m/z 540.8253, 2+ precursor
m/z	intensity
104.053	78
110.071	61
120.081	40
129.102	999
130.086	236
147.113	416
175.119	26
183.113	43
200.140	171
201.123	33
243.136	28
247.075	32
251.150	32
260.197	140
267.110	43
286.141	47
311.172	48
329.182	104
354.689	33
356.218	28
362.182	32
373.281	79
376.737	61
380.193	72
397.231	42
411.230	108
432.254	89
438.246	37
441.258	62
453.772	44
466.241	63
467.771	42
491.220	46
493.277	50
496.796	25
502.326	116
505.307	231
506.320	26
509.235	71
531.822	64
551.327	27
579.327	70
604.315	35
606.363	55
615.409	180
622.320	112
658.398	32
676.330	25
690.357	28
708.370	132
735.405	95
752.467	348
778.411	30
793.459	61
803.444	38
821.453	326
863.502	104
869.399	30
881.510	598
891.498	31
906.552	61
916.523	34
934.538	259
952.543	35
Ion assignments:
- y1, 147.113
- y2, 260.197
- y3, 373.281
- y4, 502.326
- y5, 615.409
- y6, 752.467
- y6++, 376.737
- y7, 881.510
- y7++, 441.258
- y8++, 505.307
- b2, 200.140
- b3, 329.182
- b4, 466.241
- b5, 579.327
- b6, 708.370
- b6++, 354.689
- b7, 821.453
- b7++, 411.230
- b8, 934.538
- b8++, 467.771
- y1-H2O, 129.102
- y1-NH3, 130.086
- y7-H2O, 863.502
- y7-H2O++, 432.254
- y8-NH3++, 496.796
- b2-NH3, 183.113
- b3-H2O, 311.172
- b6-H2O, 690.357
- b7-H2O, 803.444
- b8-H2O, 916.523
- a4, 438.246
- a5, 551.327
- a7, 793.459
- parent-H2O++, 531.822
- LE internal, 243.136
- HL internal, 251.150
- EH internal, 267.110
- LEL internal, 356.218
- EHL-H2O internal, 362.182
- EHL internal, 380.193
- HLEL internal, 493.277
- EHLE internal, 509.235
- imm(H), 110.071
Peptide matches:
  AKEHLELLK, probability 0.99
Mods: none | Molecular formula: C49H85N13O14 | Theoretical neutral mass: 1079.6339 Da | Mass error: +2.0 ppm

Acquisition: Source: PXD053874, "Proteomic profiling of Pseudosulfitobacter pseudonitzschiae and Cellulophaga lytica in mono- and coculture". Species listed for the study: Cellulophaga lytica and Pseudosulfitobacter pseudonitzschiae. The study examines how coculture on agar affects the proteomes of the marine bacteria Pseudosulfitobacter pseudonitzschiae SW and Cellulophaga lytica PlyA2, which interact through microbial hitchhiking. Monocultures of each strain and cocultures were grown on rich marine agar, with four biological replicate plates per condition, and analysed by label-free shotgun proteomics. Recorded for this sample: material: cells from agar colonies; medium: RMAR agar (1.2% agar). The protein sample was treated with trypsin for digestion. Spectra were acquired by HCD fragmentation; the instrument was Orbitrap Exploris 480.